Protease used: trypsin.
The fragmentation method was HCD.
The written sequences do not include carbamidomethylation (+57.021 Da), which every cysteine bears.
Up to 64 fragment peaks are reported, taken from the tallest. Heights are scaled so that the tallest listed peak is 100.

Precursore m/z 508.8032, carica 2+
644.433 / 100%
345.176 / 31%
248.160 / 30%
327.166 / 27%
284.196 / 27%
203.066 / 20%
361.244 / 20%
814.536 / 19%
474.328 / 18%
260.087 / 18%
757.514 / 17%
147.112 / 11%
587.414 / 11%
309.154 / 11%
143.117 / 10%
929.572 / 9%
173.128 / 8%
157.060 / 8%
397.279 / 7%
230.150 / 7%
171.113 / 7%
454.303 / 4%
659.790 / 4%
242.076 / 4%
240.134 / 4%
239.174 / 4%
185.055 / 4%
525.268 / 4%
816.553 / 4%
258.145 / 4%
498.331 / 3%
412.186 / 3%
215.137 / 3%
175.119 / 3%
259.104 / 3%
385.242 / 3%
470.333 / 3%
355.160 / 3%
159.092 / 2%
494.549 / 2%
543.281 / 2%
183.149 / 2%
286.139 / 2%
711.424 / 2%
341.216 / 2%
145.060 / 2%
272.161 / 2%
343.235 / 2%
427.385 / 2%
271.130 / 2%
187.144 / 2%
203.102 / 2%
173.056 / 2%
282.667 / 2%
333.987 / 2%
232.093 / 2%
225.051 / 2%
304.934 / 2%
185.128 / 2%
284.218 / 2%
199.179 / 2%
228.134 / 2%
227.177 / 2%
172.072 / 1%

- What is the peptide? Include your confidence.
  SN[+0.9840]GIGLLLTK (high)

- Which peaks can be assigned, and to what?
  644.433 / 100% y6
345.176 / 31% unknown
248.160 / 30% y2
327.166 / 27% unknown
284.196 / 27% int. IGL
203.066 / 20% b2
361.244 / 20% y3
814.536 / 19% y8
474.328 / 18% y4
260.087 / 18% b3
757.514 / 17% y7
147.112 / 11% y1
587.414 / 11% y5
309.154 / 11% unknown
143.117 / 10% int. GI-CO
929.572 / 9% y9
173.128 / 8% unknown
157.060 / 8% unknown
397.279 / 7% int. IGLL
230.150 / 7% y2-H2O
171.113 / 7% int. GI
454.303 / 4% unknown
659.790 / 4% unknown
242.076 / 4% b3-H2O
240.134 / 4% unknown
239.174 / 4% unknown
185.055 / 4% b2-H2O
525.268 / 4% b6-H2O
816.553 / 4% unknown
258.145 / 4% unknown
498.331 / 3% unknown
412.186 / 3% b5-H2O
215.137 / 3% int. LT
175.119 / 3% unknown
259.104 / 3% unknown
385.242 / 3% unknown
470.333 / 3% unknown
355.160 / 3% b4-H2O
159.092 / 2% unknown
494.549 / 2% unknown
543.281 / 2% b6
183.149 / 2% unknown
286.139 / 2% int. N[+0.9840]GI
711.424 / 2% unknown
341.216 / 2% int. GIGL
145.060 / 2% int. N[+0.9840]G-CO
272.161 / 2% unknown
343.235 / 2% y3-H2O
427.385 / 2% unknown
271.130 / 2% unknown
187.144 / 2% int. LT-CO
203.102 / 2% unknown
173.056 / 2% int. N[+0.9840]G
282.667 / 2% unknown
333.987 / 2% unknown
232.093 / 2% a3
225.051 / 2% unknown
304.934 / 2% unknown
185.128 / 2% unknown
284.218 / 2% unknown
199.179 / 2% int. LL-CO
228.134 / 2% int. GIG
227.177 / 2% int. LL
172.072 / 1% unknown

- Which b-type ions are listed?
  b2, b3 and b6.

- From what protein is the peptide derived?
  histidine kinase (B9G79_02235, A0A1Z3N4R2, Bdellovibrio bacteriovorus), residues 251 to 260.

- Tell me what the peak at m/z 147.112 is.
  m/z 147.112 represents y1, namely the last residue (K), charge 1+.

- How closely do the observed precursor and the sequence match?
  Calculated m/z: 508.8030; error: +0.5 ppm.